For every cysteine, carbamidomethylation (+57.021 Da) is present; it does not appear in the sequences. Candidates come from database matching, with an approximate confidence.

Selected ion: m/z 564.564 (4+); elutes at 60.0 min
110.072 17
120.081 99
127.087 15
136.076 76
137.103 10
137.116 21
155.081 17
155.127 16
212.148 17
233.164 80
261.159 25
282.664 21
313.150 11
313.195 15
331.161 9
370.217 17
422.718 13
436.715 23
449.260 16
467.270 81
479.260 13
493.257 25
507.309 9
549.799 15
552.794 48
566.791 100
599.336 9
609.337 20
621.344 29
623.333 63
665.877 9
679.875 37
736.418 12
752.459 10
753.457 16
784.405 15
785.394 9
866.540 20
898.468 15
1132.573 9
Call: FINEDR(+10)LPHLLLYGPPGTGK(+8) (99%)
Chemical formula: C92[13C]12H161N21[15N]6O28
Calculated monoisotopic mass: 2254.2229 Da
Share of listed intensity explained: 76%
Cleavages seen: 13 of 19
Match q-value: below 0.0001
Source protein: Replication factor C subunit 5 (RFC5, P40937)
Organism: Homo sapiens
Order not fixed by the main ion series: F1-I2, N3-L7, P8-H9
Annotation:
b9^2 566.791
F immonium 120.081
y5 467.270
a2 233.164
Y immonium 136.076
b10^2 623.333
b11^2 679.875
y7 621.344
b2 261.159
y1-18 137.116
y6^2 282.664
y4 370.217
y2 212.148
H immonium 110.072
internal-GP 155.081
y5-18 449.260
y1 155.127
y8 784.405
y3 313.195
internal-GP-28 127.087
b7 898.468
b12^2 736.418
internal-PGTG 313.150
b9 1132.573

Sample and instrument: The sample analysed here came from Homo sapiens. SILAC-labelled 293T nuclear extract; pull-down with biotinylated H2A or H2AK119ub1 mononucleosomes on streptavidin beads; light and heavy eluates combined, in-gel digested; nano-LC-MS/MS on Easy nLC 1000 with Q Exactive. Sample conditions: strain: HEK293T; material: nuclear extract pull-down; extract: mononucleosome pull-down, in-gel digest; bait: H2AK119ub1 mononucleosome and unmodified H2A mononucleosome mixed. Peptides were generated by digestion with trypsin. Peptides were fragmented with HCD and the spectra were recorded on Q Exactive.